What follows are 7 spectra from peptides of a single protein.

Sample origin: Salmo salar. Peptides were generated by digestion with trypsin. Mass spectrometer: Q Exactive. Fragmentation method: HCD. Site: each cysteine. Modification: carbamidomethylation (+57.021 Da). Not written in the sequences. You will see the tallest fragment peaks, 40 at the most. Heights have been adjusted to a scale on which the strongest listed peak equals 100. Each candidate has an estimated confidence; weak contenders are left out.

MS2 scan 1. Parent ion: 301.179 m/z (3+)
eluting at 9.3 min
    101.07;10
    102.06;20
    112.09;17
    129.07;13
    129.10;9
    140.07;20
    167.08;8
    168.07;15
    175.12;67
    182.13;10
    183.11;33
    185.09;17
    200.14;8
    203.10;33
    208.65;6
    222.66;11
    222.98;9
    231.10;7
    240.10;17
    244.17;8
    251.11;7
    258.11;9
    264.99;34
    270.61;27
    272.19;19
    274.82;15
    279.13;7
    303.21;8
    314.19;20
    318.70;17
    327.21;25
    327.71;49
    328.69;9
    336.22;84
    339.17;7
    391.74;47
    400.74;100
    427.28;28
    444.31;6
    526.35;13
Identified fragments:
m/z 101.07: Q immonium
m/z 102.06: E immonium
m/z 112.09: R-NH3 immonium
m/z 175.12: y1
m/z 203.10: a2
m/z 222.66: y3^2
m/z 231.10: b2
m/z 240.10: internal EQ-H2O
m/z 258.11: internal EQ
m/z 272.19: y4^2
m/z 314.19: y2-NH3
m/z 327.71: y5-NH3^2
m/z 336.22: y5^2
m/z 391.74: y6-H2O^2
m/z 400.74: y6^2
m/z 427.28: y3-NH3
m/z 444.31: y3
m/z 526.35: y4-NH3
ID: TEQVLRR
Posterior probability: 99%

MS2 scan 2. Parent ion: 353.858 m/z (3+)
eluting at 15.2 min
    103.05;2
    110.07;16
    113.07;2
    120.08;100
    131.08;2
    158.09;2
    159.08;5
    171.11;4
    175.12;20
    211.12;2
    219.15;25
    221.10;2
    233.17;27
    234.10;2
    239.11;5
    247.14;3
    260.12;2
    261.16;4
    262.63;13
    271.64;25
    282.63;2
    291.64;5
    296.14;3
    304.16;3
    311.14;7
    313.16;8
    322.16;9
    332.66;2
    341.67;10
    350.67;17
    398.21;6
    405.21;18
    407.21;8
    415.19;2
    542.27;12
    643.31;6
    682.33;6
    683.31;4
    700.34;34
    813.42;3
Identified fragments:
m/z 110.07: H immonium
m/z 120.08: F immonium
m/z 131.08: internal GT-CO
m/z 158.09: y1-NH3
m/z 159.08: internal GT
m/z 171.11: internal LG
m/z 175.12: y1
m/z 211.12: internal TH-CO
m/z 219.15: a2
m/z 221.10: internal TH-H2O
m/z 233.17: internal FL-CO
m/z 239.11: internal TH
m/z 247.14: b2
m/z 261.16: internal FL
m/z 262.63: y4-H2O^2
m/z 271.64: y4^2
m/z 296.14: internal GTH
m/z 304.16: y2
m/z 313.16: y5-H2O^2
m/z 322.16: y5^2
m/z 341.67: y6-H2O^2
m/z 350.67: y6^2
m/z 398.21: y7-H2O^2
m/z 405.21: y3
m/z 407.21: y7^2
m/z 542.27: y4
m/z 643.31: y5
m/z 682.33: y6-H2O
m/z 683.31: y6-NH3
m/z 700.34: y6
m/z 813.42: y7
ID: VFLGTHTER
Posterior probability: 99%

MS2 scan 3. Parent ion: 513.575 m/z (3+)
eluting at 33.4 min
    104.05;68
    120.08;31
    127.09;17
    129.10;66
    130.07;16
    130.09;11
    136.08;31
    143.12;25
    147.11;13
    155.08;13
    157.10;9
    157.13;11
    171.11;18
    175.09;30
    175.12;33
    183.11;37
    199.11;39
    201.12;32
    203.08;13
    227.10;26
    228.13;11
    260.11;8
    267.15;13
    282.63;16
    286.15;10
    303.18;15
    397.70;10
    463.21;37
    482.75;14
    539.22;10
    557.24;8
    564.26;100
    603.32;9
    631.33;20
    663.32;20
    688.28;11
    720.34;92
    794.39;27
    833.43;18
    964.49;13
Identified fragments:
m/z 104.05: M immonium
m/z 127.09: a2
m/z 129.10: internal GV-CO
m/z 143.12: internal LG-CO
m/z 155.08: b2
m/z 157.10: internal GV
m/z 171.11: internal LG
m/z 175.12: y1
m/z 183.11: internal VT-H2O
m/z 199.11: internal PT
m/z 201.12: internal VT
m/z 228.13: a3
m/z 282.63: y4^2
m/z 286.15: y2-NH3
m/z 303.18: y2
m/z 463.21: y3
m/z 557.24: b6-H2O
m/z 564.26: y4
m/z 663.32: y5
m/z 688.28: b7-H2O
m/z 720.34: y6
m/z 833.43: y7
ID: GPTSMTMLGVTCQR
Posterior probability: 99%

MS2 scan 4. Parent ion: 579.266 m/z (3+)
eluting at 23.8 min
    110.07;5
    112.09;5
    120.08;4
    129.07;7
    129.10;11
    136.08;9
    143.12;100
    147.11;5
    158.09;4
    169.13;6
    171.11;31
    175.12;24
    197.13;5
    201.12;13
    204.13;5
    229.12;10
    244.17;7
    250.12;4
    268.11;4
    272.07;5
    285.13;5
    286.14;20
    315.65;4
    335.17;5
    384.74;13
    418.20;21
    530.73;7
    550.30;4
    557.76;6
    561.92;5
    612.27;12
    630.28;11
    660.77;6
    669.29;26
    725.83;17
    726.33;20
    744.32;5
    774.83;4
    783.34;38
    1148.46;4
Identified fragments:
m/z 112.09: R-NH3 immonium
m/z 136.08: Y immonium
m/z 143.12: a2
m/z 158.09: y1-NH3
m/z 171.11: b2
m/z 175.12: y1
m/z 201.12: internal LD-CO
m/z 229.12: internal LD
m/z 286.14: b3
m/z 315.65: y5^2
m/z 418.20: y3
m/z 530.73: y8^2
m/z 612.27: y9^2
m/z 630.28: y5
m/z 660.77: y10-NH3^2
m/z 669.29: y10^2
m/z 725.83: y11^2
m/z 726.33: y11^2 isotope
m/z 744.32: y6
m/z 774.83: y12-NH3^2
m/z 783.34: y12^2
ID: GLDLNYCRNPDNER
Posterior probability: 99%

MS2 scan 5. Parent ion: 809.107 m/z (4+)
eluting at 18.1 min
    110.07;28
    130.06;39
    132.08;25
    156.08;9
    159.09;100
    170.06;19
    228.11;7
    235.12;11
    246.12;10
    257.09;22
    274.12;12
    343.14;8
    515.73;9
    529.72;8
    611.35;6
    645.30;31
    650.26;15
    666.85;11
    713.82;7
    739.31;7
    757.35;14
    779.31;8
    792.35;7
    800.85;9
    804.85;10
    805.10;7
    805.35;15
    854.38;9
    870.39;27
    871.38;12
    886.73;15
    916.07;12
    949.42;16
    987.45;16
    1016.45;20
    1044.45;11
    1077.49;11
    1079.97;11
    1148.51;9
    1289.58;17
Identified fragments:
m/z 110.07: H immonium
m/z 159.09: W immonium
m/z 235.12: internal PH
m/z 246.12: a2
m/z 274.12: b2
m/z 343.14: b3-H2O
m/z 529.72: b9-NH3^2
m/z 645.30: y11^2
m/z 650.26: y5
m/z 713.82: y12^2
m/z 739.31: b13-NH3^2
m/z 757.35: y13^2
m/z 779.31: y6
m/z 792.35: b7-H2O
m/z 804.85: p-NH3^4
m/z 805.10: p-NH3^4 isotope
m/z 805.35: p-NH3^4 2nd isotope
m/z 854.38: y22^3
m/z 870.39: y15^2
m/z 886.73: y23^3
m/z 949.42: y8
m/z 987.45: y26^3
m/z 1016.45: y27^3
m/z 1044.45: y18^2
m/z 1077.49: y9
m/z 1079.97: y19^2
m/z 1148.51: y20^2
m/z 1289.58: y11
ID: WSSQSPHQHASFNPESHPDKGLESNNCR
Posterior probability: 99%

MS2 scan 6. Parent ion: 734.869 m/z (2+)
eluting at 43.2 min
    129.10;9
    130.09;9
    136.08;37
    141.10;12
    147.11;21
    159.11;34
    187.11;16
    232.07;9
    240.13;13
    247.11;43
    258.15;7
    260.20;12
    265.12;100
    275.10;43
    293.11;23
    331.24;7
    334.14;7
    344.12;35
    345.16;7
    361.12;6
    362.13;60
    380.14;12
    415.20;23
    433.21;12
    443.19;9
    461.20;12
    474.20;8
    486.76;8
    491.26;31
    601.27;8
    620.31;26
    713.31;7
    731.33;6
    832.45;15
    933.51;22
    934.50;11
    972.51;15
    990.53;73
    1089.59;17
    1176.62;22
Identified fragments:
m/z 129.10: y1-H2O
m/z 130.09: y1-NH3
m/z 136.08: Y immonium
m/z 147.11: y1
m/z 159.11: internal SV-CO
m/z 187.11: internal SV
m/z 232.07: internal CA
m/z 240.13: internal VGT-H2O
m/z 258.15: internal VGT
m/z 260.20: y2
m/z 265.12: a2
m/z 275.10: b2-H2O
m/z 293.11: b2
m/z 331.24: y3
m/z 345.16: internal CAI
m/z 361.12: internal ECA
m/z 362.13: b3-H2O
m/z 380.14: b3
m/z 461.20: b4-H2O
m/z 474.20: internal LECA
m/z 486.76: y9-H2O^2
m/z 491.26: y4
m/z 620.31: y5
m/z 832.45: y7
m/z 933.51: y8
m/z 972.51: y9-H2O
m/z 990.53: y9
m/z 1089.59: y10
m/z 1176.62: y11
ID: EYSVGTVLECAIK
Posterior probability: 99%

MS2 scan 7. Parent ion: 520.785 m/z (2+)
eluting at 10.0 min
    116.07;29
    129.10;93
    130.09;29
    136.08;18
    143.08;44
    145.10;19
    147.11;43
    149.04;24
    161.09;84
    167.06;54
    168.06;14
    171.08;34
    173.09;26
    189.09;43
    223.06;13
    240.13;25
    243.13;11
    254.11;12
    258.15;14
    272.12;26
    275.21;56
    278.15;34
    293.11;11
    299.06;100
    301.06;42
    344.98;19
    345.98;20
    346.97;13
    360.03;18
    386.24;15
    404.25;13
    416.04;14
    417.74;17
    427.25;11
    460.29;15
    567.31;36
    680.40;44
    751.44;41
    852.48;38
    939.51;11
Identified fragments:
m/z 129.10: y1-H2O
m/z 130.09: y1-NH3
m/z 136.08: Y immonium
m/z 145.10: internal TA-CO
m/z 147.11: y1
m/z 161.09: a2
m/z 171.08: b2-H2O
m/z 173.09: internal TA
m/z 189.09: b2
m/z 240.13: internal EK-H2O
m/z 258.15: internal EK
m/z 272.12: b3-H2O
m/z 275.21: y2
m/z 293.11: internal YE
m/z 386.24: y3-H2O
m/z 404.25: y3
m/z 417.74: y7-H2O^2
m/z 567.31: y4
m/z 680.40: y5
m/z 751.44: y6
m/z 852.48: y7
m/z 939.51: y8
ID: TSTALYEKK
Posterior probability: 99%

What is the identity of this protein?
Plasminogen (plg, A0A1S3S8H0).

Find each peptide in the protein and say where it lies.
EYSVGTVLECAIK (39-51), TEQVLRR (81-87), TSTALYEKK (88-96), GLDLNYCRNPDNER (317-330), GPTSMTMLGVTCQR (487-500), WSSQSPHQHASFNPESHPDKGLESNNCR (501-528), VFLGTHTER (629-637).

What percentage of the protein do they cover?
That is 94 of 805 residues, so 12%.